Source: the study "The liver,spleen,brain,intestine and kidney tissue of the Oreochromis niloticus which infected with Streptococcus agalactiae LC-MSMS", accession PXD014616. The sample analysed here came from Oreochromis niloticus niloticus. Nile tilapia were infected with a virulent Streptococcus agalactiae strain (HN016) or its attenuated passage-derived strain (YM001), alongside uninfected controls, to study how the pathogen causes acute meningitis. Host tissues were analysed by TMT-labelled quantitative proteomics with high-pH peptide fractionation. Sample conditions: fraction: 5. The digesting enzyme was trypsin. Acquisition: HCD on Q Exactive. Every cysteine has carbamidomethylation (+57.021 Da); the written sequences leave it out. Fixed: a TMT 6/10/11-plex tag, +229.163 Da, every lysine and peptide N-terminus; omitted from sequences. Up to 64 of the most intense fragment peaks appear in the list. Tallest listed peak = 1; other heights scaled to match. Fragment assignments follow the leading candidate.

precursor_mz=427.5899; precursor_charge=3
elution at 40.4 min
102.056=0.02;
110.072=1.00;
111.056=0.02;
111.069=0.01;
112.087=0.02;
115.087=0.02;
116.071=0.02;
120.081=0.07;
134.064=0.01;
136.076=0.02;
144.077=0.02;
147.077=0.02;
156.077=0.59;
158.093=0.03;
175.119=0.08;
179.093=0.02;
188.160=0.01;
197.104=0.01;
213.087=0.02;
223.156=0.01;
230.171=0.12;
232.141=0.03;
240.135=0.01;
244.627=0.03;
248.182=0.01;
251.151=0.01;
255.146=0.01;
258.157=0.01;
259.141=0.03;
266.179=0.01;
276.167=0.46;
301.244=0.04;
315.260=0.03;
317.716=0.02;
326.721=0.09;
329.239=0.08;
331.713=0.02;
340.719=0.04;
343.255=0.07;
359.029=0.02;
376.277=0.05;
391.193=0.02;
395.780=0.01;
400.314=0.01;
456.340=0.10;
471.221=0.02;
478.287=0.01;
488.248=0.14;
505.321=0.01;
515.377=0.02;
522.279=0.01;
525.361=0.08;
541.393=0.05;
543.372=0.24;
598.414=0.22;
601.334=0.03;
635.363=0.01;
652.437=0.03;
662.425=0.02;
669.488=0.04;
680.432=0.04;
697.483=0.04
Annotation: 175.119 is y_1 +R, 276.167 is y_2 +T, 391.193 is y_3 +D, 488.248 is y_4 +P, 244.627 is y_4(2+), 601.334 is y_5 +L, 343.255 is b_1 +L, 456.340 is b_2 +I, 543.372 is b_3 +S, 680.432 is b_4 +H, 340.719 is b_4(2+), 158.093 is y_1-NH3, 258.157 is y_2-H2O, 259.141 is y_2-NH3, 471.221 is y_4-NH3, 525.361 is b_3-H2O, 662.425 is b_4-H2O, 331.713 is b_4-H2O(2+), 315.260 is a_1, 515.377 is a_3, 652.437 is a_4, 213.087 is int. PD, 223.156 is int. HL-CO, 251.151 is int. HL, 110.072 is imm H, 112.087 is imm R-NH3, 230.171 is tag ion
Interpretation: LISHLPDTR [very strong, 99%]
Mods: only the fixed ones
Calculated mass: 1279.7451 Da
Bonds covered: 8 of 8
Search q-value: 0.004
From protein: phosphoenolpyruvate carboxykinase (GTP) (pck2, A0A669B557)
Taxon: Oreochromis niloticus
Neutral mass: 1279.748 Da
Cleavage: one end was not made by the enzyme